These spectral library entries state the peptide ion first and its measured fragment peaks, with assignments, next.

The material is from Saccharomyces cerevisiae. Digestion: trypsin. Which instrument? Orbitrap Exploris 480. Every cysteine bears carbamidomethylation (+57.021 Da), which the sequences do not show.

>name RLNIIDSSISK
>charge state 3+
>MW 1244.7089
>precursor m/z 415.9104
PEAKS
103.8876=0.056;
107.1646=0.057;
112.1598=0.070;
120.0817=0.207;
129.1027=0.158 y1-H2O;
136.0757=0.425;
147.1133=0.144 y1;
159.5701=0.065;
161.8476=0.060;
165.6072=0.068 y3-NH3++;
173.0561=0.096;
173.1270=0.072;
175.1203=0.064;
234.1457=0.320 y2;
258.8073=0.075;
263.1053=0.069;
272.0899=0.221 internal DSS-H2O;
272.4091=0.065;
290.0991=0.138 internal DSS;
300.2699=0.067;
302.3464=0.225;
326.9095=0.060;
345.9782=0.179;
347.2268=0.140 y3;
384.2362=0.697 b3;
385.1726=0.079;
419.7210=0.085;
434.2553=0.093 y4;
469.3241=0.917 a4;
482.7180=0.071;
497.3188=1.000 b4;
501.3139=0.084;
521.2943=0.180 y5;
636.3174=0.573 y6;
691.3649=0.086
Estimated probability: 99%

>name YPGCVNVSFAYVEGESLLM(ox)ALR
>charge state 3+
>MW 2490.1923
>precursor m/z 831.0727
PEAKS
120.0810=0.260 imm. F;
123.8707=0.039;
136.0758=1.000 imm. Y;
175.1194=0.234 y1;
187.0722=0.048 internal EG;
191.1166=0.039;
197.1113=0.037;
201.1230=0.101 internal SL;
229.1187=0.067 internal VE;
235.1453=0.133;
256.0951=0.041;
270.1093=0.043;
286.1427=0.037 internal VEG;
288.2040=0.125 y2;
302.3688=0.200;
315.1108=0.039 internal PGC;
359.2423=0.128 y3;
414.1825=0.067 internal PGCV;
430.1938=0.144;
442.2800=0.104 y4-CH4SO;
503.7285=0.088;
505.4558=0.051;
506.2787=0.168 y4;
528.2287=0.103 internal PGCVN;
548.2536=0.093;
555.3592=0.192 y5-CH4SO;
619.3558=0.334 y5;
627.2938=0.161 internal PGCVNV;
629.7837=0.045;
643.3210=0.039;
668.4468=0.075 y6-CH4SO;
691.2901=0.068 b6;
732.4456=0.067 y6;
755.4794=0.153 y7-CH4SO;
790.3574=0.124 b7;
819.4786=0.241 y7;
859.3811=0.127 b8-H2O;
877.3835=0.096 b8;
884.5239=0.099 y8-CH4SO;
941.5374=0.338 y9-CH4SO;
948.5197=0.074 y8;
991.5291=0.051;
1005.5443=0.385 y9;
1024.4619=0.160 b9;
1052.5653=0.053;
1070.5834=0.304 y10-CH4SO;
1077.4825=0.063 b10-H2O;
1078.4684=0.066 b10-NH3;
1095.4884=0.330 b10;
1134.5765=0.298 y10;
1233.6445=0.091 y11;
1241.5607=0.064;
1258.5569=0.196 b11
Estimated probability: 98%

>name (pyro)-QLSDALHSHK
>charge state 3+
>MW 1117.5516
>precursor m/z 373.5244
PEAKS
110.0717=0.174 imm. H;
113.0713=0.027;
115.0507=0.027;
129.0665=0.101;
129.1025=0.181 y1-H2O;
130.0870=0.087 y1-NH3;
141.0661=0.073;
147.1135=0.135 y1;
157.0609=0.111;
157.1343=0.056;
159.0769=0.054;
173.1294=0.077 internal LS-CO;
175.0723=0.085 internal SD-CO;
196.1450=0.039;
197.1287=1.000 a2;
197.1490=0.050;
201.1239=0.065 internal LS;
203.0664=0.176 internal SD;
213.1891=0.061;
213.2110=0.053;
225.0986=0.137 internal HS;
225.1247=0.133 b2;
245.6307=0.093 y4-H2O++;
254.6360=0.075 y4++;
266.1618=0.092 y2-H2O;
274.1030=0.212 internal SDA;
284.1728=0.089 y2;
285.0098=0.181;
287.0084=0.269;
302.3507=0.048;
305.0165=0.044;
311.1763=0.051 y5++;
312.1566=0.033 b3;
314.1396=0.042;
326.1365=0.054;
337.6923=0.070 y6-H2O++;
338.1847=0.033 y6-NH3++;
344.1486=0.031 internal HSH-H2O;
346.6951=0.170 y6++;
353.1958=0.064 y3-H2O;
355.0706=0.321;
357.0687=0.362;
358.0669=0.030;
362.1554=0.030 internal HSH;
371.2038=0.171 y3;
395.2094=0.044 y7-H2O++;
404.2101=0.141 y7++;
409.2198=0.041 internal ALHS;
438.7217=0.107 y8-H2O++;
447.7252=0.237 y8++;
490.2550=0.097 y4-H2O;
496.2480=0.027;
508.2595=0.206 y4;
524.2509=0.084;
545.3067=0.060;
564.2895=0.035;
603.3413=0.038 y5-H2O;
611.2787=0.036;
621.3470=0.093 y5;
674.3798=0.028 y6-H2O;
692.3879=0.093 y6;
766.3512=0.058;
874.0527=0.027;
890.2487=0.027
Estimated probability: 99%